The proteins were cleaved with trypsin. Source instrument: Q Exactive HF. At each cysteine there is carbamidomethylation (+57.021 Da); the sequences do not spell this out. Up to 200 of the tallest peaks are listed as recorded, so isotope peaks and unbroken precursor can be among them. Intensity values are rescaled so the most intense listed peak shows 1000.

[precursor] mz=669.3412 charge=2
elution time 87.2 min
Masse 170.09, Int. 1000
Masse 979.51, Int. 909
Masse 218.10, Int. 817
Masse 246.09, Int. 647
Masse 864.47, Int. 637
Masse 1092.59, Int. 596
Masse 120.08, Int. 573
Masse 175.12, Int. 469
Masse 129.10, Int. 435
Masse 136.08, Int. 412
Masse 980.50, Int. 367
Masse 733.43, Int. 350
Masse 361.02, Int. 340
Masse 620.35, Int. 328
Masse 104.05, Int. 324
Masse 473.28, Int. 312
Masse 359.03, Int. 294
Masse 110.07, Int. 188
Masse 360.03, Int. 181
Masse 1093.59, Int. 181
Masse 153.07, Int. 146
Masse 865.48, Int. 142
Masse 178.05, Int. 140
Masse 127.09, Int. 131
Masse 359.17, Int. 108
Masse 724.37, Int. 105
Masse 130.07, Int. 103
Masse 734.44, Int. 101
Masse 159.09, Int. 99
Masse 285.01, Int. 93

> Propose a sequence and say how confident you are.
NMIDMLFGQLR
Estimated confidence: 99%

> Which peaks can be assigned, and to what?
175.12: y1, 473.28: y4, 620.35: y5, 733.43: y6, 864.47: y7, 979.51: y8, 1092.59: y9, 246.09: b2, 359.17: b3, 218.10: a2, 104.05: M immonium, 120.08: F immonium, 734.44: y6 iso1, 865.48: y7 iso1, 1093.59: y9 iso1